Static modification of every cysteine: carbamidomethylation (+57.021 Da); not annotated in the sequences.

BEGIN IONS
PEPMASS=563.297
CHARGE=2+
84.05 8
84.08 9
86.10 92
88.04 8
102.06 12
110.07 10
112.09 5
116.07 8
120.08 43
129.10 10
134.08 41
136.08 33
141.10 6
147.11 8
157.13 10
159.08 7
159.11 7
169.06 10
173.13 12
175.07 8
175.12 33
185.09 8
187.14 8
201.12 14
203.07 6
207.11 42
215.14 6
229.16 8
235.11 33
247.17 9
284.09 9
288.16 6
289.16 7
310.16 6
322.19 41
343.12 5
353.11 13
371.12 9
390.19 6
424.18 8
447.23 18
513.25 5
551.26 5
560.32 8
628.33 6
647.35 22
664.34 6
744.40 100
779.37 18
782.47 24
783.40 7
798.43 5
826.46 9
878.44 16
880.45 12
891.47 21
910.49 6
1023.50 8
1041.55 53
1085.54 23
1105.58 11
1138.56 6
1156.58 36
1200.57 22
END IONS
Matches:
1) AYFPSISANR	0.90
Modifications: none | Molecular formula: C51H76N14O15 | Explained intensity: 47% | Bonds covered: 7 of 9 | Source protein: Metal resistance protein YCF1 (SMACR_01966, A0A8S8ZFP1) | Position in protein: 1207-1216 | Neutral mass: 1124.579 Da | Order not shown by the fragments: A1-Y2, S7-A8
Fragment matches:
mz,ion
175.12,y1
289.16,y2
447.23,y4
560.32,y5
647.35,y6
744.40,y7
891.47,y8
235.11,b2
207.11,a2
159.08,SA internal
173.13,SI-CO internal
185.09,PS internal
201.12,SI internal
288.16,SIS internal
86.10,L/I immonium
112.09,R-NH3 immonium
120.08,F immonium
136.08,Y immonium

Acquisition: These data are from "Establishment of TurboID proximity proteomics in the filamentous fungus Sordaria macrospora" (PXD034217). The biological source of the sample is Sordaria macrospora. Conditions of this sample: material: mycelium; medium: Sordaria Westergaard's medium with 50 nM biotin and 40 mg/L arginine; time: 4 days growth; treatment: biotin boost 10 µM, 30 min; extract: biotin affinity purification (Strep-Tactin). Cleavage enzyme: trypsin. Mass spectrometer used: Q Exactive HF. These are deconvoluted peaks, so an ion of higher charge, the precursor included, can appear at its 1+ m/z.